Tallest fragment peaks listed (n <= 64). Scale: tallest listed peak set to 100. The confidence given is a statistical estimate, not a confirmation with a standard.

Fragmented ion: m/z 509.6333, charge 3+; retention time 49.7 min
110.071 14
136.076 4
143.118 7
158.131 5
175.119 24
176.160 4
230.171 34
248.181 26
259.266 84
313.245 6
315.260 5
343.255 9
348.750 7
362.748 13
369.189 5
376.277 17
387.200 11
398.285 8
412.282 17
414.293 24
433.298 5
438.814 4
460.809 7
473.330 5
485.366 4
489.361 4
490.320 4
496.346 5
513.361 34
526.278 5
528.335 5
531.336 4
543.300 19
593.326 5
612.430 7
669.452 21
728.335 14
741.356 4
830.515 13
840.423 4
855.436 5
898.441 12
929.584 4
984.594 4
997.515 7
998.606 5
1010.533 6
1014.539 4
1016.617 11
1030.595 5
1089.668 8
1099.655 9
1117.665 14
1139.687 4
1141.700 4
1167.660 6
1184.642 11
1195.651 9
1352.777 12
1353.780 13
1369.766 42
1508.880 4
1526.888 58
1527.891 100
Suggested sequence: [TMT6plex]-IAVVGLSDRPDR
Confidence: 99%
Lower-ranked matches: none
Mods: a TMT 6/10/11-plex tag on the N-terminus; Formula: C63[13C]4H116N19[15N]O20; Calculated mass: 1525.8779 Da; Precursor error: +0.1 ppm; Matched intensity: 51%; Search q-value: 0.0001; From protein: Uncharacterized protein YneT (yneT, Q45065); Position in protein: 19-30; Neutral mass: 1525.878 Da
Annotation: 175.119 is y(1), 387.200 is y(3), 543.300 is y(4), 1014.539 is y(9), 1184.642 is y(11), 343.255 is b(1), 414.293 is b(2), 513.361 is b(3), 612.430 is b(4), 669.452 is b(5), 984.594 is b(8), 1352.777 is b(11), 369.189 is y(3)-18, 526.278 is y(4)-17, 728.335 is y(6)-17, 898.441 is y(8)-17, 997.515 is y(9)-17, 315.260 is a(1), 485.366 is a(3), 1526.888 is p, 230.171 is tag ion, 1353.780 is b(11) 13C, 1527.891 is p 13C

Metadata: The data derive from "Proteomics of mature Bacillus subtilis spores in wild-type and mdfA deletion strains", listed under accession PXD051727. This one is from Bacillus subtilis PY79. The study asks how metabolic differentiation during sporulation, which depends on the mdfA (yjbA) gene, affects the proteome of mature Bacillus subtilis spores. Wild-type and mdfA deletion spores were labelled with two TMT10plex tags (129C and 130N), combined, and split into eight high-pH reversed-phase fractions. Sample details: strain: PY79; material: mature spores; extract: high pH reversed-phase peptide fraction; fraction: 6. The digest was prepared with trypsin. Mass spectrometer used: Orbitrap Fusion.